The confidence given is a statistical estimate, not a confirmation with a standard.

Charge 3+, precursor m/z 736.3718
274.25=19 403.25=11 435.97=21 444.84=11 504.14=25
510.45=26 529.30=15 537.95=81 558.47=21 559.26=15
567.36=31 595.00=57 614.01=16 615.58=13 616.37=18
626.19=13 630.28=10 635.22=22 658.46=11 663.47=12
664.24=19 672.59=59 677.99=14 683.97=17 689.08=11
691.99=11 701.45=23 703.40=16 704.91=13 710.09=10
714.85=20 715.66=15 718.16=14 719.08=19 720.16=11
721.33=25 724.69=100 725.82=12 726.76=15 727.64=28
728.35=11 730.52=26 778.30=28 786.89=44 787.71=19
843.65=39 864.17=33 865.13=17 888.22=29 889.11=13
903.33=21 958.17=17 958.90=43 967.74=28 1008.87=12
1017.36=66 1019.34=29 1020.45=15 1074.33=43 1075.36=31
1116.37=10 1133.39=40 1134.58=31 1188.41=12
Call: [+229.1629]-ALSENSGMNPIQTMTEVR
Posterior probability: 0.99
Mods: a TMT 6/10/11-plex tag on the N-terminus | Molecular formula: C88[13C]4H156N25[15N]O32S2 | Calculated mass: 2206.0925 Da | Cleavages seen: 9 of 17 | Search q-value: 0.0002 | Protein: T-complex protein 1 subunit epsilon (Cct5, P80316) | Neutral mass: 2206.094 Da | Specificity: one end was not made by the enzyme
Peak identities:
y4 504.14
y5 635.22
y7 864.17
y9 1074.33
y9²⁺ 537.95
y10 1188.41
y10²⁺ 595.00
b4 630.28
b8 1019.34
b9 1133.39
b9²⁺ 567.36
b10²⁺ 615.58
b11²⁺ 672.59
b13²⁺ 786.89
b15²⁺ 903.33
b17²⁺ 1017.36
y6-H2O 718.16
b7 or y16-H2O²⁺ 888.22
prec-H2O³⁺ 730.52
y7 13C 865.13
b8 13C 1020.45
y9 13C 1075.36
b9 13C 1134.58

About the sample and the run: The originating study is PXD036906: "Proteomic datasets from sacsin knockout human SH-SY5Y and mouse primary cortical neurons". The sample derives from Mus musculus. The protein sample was treated with trypsin for digestion. Peptides were fragmented with CID. Fragment tolerance: 0.5 m/z.